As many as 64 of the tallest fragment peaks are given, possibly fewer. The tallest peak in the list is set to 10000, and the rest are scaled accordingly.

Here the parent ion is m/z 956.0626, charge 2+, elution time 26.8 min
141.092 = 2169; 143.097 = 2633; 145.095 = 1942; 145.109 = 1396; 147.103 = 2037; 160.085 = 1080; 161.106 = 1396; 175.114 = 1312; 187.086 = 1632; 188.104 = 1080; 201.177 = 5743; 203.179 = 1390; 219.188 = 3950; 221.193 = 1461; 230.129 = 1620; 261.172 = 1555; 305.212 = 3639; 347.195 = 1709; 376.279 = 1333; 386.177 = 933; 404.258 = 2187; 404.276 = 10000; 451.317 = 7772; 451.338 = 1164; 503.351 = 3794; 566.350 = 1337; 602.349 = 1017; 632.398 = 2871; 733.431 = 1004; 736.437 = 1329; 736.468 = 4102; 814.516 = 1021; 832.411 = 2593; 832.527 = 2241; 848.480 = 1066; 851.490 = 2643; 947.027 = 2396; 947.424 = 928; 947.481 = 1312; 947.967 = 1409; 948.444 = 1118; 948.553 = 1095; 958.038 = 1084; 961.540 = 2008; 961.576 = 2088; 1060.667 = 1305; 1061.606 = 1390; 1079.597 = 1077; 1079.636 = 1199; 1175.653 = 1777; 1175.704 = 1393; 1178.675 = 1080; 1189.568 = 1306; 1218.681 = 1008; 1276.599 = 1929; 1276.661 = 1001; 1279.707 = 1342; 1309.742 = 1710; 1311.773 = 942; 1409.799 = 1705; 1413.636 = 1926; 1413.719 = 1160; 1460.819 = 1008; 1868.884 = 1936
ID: (itraq8)-VVETVEVDGLDK(itraq8)
Confidence: 99%
Mods: an iTRAQ 8-plex tag on the N-terminus and an iTRAQ 8-plex tag on K12 | Molecular formula: C70[13C]14H143N19[15N]2O28 | Precursor mass error: +14.9 ppm | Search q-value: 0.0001 | From protein: Uncharacterized protein (Ahy_A01g004696, A0A445EWU9) | Order not fixed by the main ion series: G9-L10
Assigned peaks:
cleaved tag: 305.21
a1: 376.28
b1: 404.28
y1: 451.32
b2: 503.35
y2: 566.35
b3: 632.40
b4: 733.43
y4: 736.44
y5: 851.49
prec-H2O²⁺: 947.03
b6: 961.54
y7: 1079.60
b8: 1175.65
y8: 1178.68
y9: 1279.71

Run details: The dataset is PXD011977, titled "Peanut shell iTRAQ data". This sample is of Arachis hypogaea origin. The sample: run type: fraction series; material: shell; extract: high-pH reversed-phase peptide fraction; itraq channels: mixed treatment conditions. Proteolytic enzyme: trypsin. Which instrument? TripleTOF 5600.